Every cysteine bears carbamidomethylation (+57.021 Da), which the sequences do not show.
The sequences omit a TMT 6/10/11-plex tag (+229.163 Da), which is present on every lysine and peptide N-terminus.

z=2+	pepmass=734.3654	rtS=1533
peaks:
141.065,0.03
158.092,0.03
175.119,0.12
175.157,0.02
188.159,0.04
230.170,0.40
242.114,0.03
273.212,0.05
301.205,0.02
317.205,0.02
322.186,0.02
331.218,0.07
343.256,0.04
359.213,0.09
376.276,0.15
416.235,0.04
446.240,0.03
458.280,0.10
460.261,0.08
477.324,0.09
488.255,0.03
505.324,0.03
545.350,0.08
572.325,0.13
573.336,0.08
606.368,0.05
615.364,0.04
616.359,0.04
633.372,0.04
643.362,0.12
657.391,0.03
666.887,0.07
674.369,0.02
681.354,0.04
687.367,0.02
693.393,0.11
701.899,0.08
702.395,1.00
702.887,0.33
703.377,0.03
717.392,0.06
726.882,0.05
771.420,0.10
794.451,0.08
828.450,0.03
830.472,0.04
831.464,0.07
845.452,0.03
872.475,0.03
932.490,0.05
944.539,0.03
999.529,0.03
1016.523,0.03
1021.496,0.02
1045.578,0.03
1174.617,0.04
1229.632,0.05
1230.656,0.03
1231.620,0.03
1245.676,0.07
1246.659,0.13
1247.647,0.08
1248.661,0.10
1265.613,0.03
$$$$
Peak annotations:
mz,ion
175.119,y_1 +R
317.205,b_1 +S
446.240,b_2 +E
616.359,b_4 +GL
717.392,b_5 +T
845.452,b_6 +Q
932.490,b_7 +S
158.092,y_1-NH3
230.170,cleaved tag
Interpretation: SEGLTQSM[+15.9949]VDR, 90%
Elemental formula: C56[13C]4H103N16[15N]O23S
Error: -5.1 ppm
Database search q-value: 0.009
Neutral mass: 1466.716 Da
Residues whose order the peaks leave open: G3-L4, M8-D10

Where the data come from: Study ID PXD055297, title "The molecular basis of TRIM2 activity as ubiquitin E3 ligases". Species listed for the study: Homo sapiens and Mus musculus. Recorded for this sample: method: TMT isobaric labelling, high pH reversed-phase fractionation, nanoLC-MS/MS DDA; fraction: fraction 7. The peptides result from digestion with trypsin. The fragmentation method was HCD.